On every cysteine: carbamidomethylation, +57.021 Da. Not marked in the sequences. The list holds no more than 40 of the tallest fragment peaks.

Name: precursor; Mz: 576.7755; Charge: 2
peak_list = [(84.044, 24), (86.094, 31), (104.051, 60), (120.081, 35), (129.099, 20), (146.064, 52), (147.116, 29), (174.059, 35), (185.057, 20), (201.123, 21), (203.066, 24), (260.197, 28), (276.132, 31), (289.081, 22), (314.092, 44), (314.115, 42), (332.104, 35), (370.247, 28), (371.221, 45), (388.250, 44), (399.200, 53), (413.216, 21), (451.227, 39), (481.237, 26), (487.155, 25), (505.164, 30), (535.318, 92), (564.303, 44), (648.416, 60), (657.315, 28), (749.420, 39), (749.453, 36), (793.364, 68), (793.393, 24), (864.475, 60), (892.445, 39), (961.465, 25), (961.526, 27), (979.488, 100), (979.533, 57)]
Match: [+42.0106]-MDDTLFQLK
Chance of being right: 0.99
Also possible: none
Modifications: acetylation on the N-terminus
Monoisotopic mass: 1151.5533 Da
Share of listed intensity explained: 41%
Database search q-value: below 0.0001
Protein's organism: Homo sapiens
Residues the ladder does not order: L8-K9
Fragment assignments: Q-NH3 immonium (84.044); L/I immonium (86.094); M immonium (104.051); F immonium (120.081); a1 (146.064); b1 (174.059); y2 (260.197); b2 (289.081); y3 (388.250); b4-H2O (487.155); b4 (505.164); y4 (535.318); y5 (648.416); y6 (749.453); y7 (864.475)

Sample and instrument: The sample analysed here came from Homo sapiens. One-shot shotgun proteome profiling of a human induced pluripotent stem cell line without prefractionation, using a long monolithic silica C18 capillary column and a long gradient. Measurements were made in triplicate to build a customised protein database. Sample details: strain: 201B7 induced pluripotent stem cell line (passage 32); material: cell lysate tryptic digest. Digestion was done with trypsin. Measurements were performed with TripleTOF 5600 as the instrument.